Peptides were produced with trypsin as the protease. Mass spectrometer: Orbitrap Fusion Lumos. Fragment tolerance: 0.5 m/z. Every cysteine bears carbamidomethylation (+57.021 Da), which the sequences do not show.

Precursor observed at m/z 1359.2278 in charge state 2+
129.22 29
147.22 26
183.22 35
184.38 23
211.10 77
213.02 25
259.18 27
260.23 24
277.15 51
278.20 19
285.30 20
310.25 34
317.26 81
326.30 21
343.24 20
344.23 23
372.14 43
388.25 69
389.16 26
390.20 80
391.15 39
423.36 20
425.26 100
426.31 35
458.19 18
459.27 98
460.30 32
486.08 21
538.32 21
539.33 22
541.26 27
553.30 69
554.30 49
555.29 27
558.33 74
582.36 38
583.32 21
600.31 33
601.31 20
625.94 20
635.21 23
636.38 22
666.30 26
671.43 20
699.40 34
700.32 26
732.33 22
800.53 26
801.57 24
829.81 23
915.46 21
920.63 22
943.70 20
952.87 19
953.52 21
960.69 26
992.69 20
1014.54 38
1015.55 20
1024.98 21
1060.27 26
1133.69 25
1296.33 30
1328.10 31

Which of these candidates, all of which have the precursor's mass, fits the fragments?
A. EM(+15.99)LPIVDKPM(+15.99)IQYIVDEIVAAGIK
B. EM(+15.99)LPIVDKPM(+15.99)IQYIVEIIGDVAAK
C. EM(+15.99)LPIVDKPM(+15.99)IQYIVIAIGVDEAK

EM(+15.99)LPIVDKPM(+15.99)IQYIVDEIVAAGIK, listed as A.

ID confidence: 99%
Interpreted peaks: 147.22 [y1]; 259.18 [b2-18]; 260.23 [y2]; 277.15 [b2]; 317.26 [y3]; 372.14 [b3-18]; 388.25 [y4]; 389.16 [y4 13C]; 390.20 [b3]; 459.27 [y5]; 460.30 [y5 13C]; 541.26 [y6-17]; 558.33 [y6]; 582.36 [b5-18]; 600.31 [b5]; 671.43 [y7]; 699.40 [b6]; 800.53 [y8]; 915.46 [y9]; 943.70 [y17-18^2]; 1014.54 [y10]; 1015.55 [y10 13C]